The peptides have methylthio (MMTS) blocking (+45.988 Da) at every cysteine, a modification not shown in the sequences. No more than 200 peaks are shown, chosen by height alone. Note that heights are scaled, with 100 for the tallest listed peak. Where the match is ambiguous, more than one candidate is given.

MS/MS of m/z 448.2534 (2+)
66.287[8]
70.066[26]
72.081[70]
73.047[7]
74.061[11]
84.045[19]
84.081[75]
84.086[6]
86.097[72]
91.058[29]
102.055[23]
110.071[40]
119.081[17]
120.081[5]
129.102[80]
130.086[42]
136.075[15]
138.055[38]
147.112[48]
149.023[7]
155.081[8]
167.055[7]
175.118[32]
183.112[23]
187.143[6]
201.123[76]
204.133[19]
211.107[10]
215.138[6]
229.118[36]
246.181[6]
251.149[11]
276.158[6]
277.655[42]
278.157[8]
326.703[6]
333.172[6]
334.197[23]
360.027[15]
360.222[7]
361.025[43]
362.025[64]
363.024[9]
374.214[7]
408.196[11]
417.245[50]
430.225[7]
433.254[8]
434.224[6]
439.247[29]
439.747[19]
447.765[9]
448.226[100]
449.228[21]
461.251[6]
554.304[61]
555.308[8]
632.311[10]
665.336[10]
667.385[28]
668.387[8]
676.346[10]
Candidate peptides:
  EVLHGNVK | 99%
Theoretical neutral mass: 894.4923 Da
Precursor error: -0.1 ppm
Bonds covered: 6 of 7
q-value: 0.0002
Precursor neutral mass: 894.492 Da
Residues the ladder does not order: E1-V2
Peaks accounted for:
72.081,imm(V)
84.045,imm(E-H2O)
84.081,imm(K-NH3)
86.097,imm(L/I)
102.055,a_1
110.071,imm(H)
129.102,y_1-H2O
130.086,y_1-NH3
147.112,y_1
201.123,a_2
211.107,b_2-H2O
229.118,b_2
246.181,y_2
251.149,internal LH
277.655,y_5 2+
278.157,y_5 2+ isotope
334.197,y_6 2+
360.222,y_3
408.196,internal HGNV
417.245,y_4
439.247,precursor-H2O 2+
439.747,precursor-H2O 2+ isotope
461.251,b_4-H2O
554.304,y_5
555.308,y_5 isotope
632.311,b_6-H2O
667.385,y_6
668.387,y_6 isotope

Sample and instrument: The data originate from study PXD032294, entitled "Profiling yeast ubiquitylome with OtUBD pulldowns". Species: Saccharomyces cerevisiae. Recorded for this sample: material: whole cell lysate, affinity pulldown eluate; medium: YPD; time: mid-exponential phase. Digestion protease: trypsin. The instrument was Q Exactive.